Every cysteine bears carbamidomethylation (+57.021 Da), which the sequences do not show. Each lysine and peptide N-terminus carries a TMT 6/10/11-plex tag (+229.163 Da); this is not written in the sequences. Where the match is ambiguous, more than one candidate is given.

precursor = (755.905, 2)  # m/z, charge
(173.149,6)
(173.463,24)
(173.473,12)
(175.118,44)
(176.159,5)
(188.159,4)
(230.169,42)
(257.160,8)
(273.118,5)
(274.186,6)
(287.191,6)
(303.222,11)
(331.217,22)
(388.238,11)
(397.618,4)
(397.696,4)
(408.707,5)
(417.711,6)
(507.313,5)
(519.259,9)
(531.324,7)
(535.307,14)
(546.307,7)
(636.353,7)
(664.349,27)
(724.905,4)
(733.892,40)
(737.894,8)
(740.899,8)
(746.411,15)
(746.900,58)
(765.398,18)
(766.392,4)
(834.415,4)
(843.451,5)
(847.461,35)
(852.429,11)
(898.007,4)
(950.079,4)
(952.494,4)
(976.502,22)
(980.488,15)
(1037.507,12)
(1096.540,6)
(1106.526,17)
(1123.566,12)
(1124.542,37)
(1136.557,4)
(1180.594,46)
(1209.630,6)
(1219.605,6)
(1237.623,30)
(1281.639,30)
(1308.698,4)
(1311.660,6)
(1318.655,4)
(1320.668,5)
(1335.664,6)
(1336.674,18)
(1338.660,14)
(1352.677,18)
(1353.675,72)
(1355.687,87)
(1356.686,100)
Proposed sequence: TGFETSQGSLVR [very high]
Modifications: only the fixed ones; Formula: C62[13C]4H108N17[15N]O22; Theoretical neutral mass: 1509.7990 Da; Matched intensity: 51%; Bonds covered: 11 of 11; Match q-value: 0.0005; Species: Chaetomium thermophilum; Observed mass: 1509.795 Da; Residues whose order the peaks leave open: none
Labelled peaks: 175.118: y1 | 230.169: intact tag | 257.160: y2-NH3 | 273.118: internal SQG | 274.186: y2 | 303.222: a1 | 331.217: b1 | 388.238: b2 | 507.313: a3 | 531.324: y5 | 535.307: b3 | 636.353: a4 | 664.349: b4 | 746.411: y7 | 746.900: prec-H2O++ | 765.398: b5 | 834.415: b6-H2O | 847.461: y8 | 852.429: b6 | 952.494: a7 | 976.502: y9 | 980.488: b7 | 1037.507: b8 | 1096.540: a9 | 1106.526: b9-H2O | 1123.566: y10 | 1124.542: b9 | 1180.594: y11 | 1209.630: a10 | 1219.605: b10-H2O | 1237.623: b10

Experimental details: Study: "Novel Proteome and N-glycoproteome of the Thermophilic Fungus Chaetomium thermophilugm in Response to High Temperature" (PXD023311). This sample is of Thermochaetoides thermophila origin. Experimental condition: strain: CGMCC 3.17990; material: mycelium; medium: CCM medium; time: 3 days growth; temperature: 30, 50 and 55 °C mixed in one TMT set; fraction: 5. The peptides come from proteins digested with trypsin. Setup: Q Exactive Plus, HCD.